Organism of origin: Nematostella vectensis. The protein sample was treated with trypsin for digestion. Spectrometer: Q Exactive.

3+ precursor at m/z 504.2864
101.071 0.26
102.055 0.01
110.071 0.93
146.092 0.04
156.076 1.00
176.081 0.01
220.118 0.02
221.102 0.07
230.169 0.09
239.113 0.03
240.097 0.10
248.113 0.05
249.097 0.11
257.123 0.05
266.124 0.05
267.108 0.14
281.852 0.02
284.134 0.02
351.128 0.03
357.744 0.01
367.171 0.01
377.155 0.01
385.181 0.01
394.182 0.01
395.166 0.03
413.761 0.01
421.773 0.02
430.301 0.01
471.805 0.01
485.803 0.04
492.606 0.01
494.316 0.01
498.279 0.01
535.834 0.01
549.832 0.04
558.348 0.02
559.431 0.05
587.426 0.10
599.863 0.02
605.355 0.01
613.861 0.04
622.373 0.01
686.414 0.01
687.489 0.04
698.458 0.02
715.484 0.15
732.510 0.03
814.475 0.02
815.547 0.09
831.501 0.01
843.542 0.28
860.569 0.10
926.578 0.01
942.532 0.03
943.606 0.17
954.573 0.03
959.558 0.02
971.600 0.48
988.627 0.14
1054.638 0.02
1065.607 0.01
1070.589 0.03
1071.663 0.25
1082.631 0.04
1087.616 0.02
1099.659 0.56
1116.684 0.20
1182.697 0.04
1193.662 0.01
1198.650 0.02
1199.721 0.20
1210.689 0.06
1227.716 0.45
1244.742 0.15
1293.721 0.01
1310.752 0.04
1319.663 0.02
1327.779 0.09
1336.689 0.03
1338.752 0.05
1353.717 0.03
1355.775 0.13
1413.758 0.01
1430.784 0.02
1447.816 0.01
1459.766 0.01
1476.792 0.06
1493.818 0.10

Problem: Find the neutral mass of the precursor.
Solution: (m/z − 1.00728) × 3 = 1509.837 Da.

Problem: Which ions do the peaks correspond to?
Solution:
* 156.08 = y1+ +H
* 284.13 = y2+ +Q
* 587.43 = b1+ +[TMT6plex]-K[TMT6plex]
* 715.48 = b2+ +Q
* 843.54 = b3+ +Q
* 971.60 = b4+ +Q
* 1099.66 = b5+ +Q
* 1227.72 = b6+ +Q
* 1355.78 = b7+ +Q
* 266.12 = y2-H2O+
* 267.11 = y2-NH3+
* 394.18 = y3-H2O+
* 395.17 = y3-NH3+
* 698.46 = b2-NH3+
* 413.76 = b3-NH3++
* 954.57 = b4-NH3+
* 1082.63 = b5-NH3+
* 1210.69 = b6-NH3+
* 605.36 = b6-H2O++
* 1338.75 = b7-NH3+
* 559.43 = a1+
* 687.49 = a2+
* 815.55 = a3+
* 943.61 = a4+
* 1071.66 = a5+
* 1199.72 = a6+
* 1327.78 = a7+
* 498.28 = p-H2O+++
* 257.12 = int QQ
* 385.18 = int QQQ
* 101.07 = immonium Q
* 110.07 = immonium H
* 230.17 = tag ion

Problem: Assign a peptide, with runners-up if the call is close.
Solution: {"[TMT6plex]-K[TMT6plex]QQQQQQH": "firm, 99%"}

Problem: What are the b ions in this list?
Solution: b1, b2, b3, b4, b5, b6 and b7.

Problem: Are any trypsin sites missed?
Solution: The chain stayed uncut after K1, which makes 1.

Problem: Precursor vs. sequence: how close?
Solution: Against the calculated m/z of 504.2879, the error is -2.9 ppm.